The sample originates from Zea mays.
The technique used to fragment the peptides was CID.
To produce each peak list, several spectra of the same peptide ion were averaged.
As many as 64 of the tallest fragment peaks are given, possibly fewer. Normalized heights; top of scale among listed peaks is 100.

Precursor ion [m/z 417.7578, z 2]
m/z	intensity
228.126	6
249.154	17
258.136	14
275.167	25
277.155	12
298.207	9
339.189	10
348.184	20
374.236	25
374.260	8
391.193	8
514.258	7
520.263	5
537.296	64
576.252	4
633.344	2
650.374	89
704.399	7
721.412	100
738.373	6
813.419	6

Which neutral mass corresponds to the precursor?
833.501 Da, from (m/z − 1.00728) × 2.

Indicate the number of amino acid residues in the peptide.
Number of residues: 7.

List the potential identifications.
{"LALYVQK": "99%"}

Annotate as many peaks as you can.
275.167  y2+
374.236  y3+
537.296  y4+
650.374  y5+
721.412  y6+
298.207  b3+
258.136  y2-NH3+
520.263  y4-NH3+
633.344  y5-NH3+
704.399  y6-NH3+
348.184  ALY internal
391.193  YVQ internal

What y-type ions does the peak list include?
y2, y3, y4, y5 and y6.

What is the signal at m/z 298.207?
The signal at m/z 298.207 corresponds to b3+, namely the first 3 residues (LAL), charge 1+.

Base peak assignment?
m/z 721.412 = y6+; the last 6 residues (ALYVQK), charge 1+.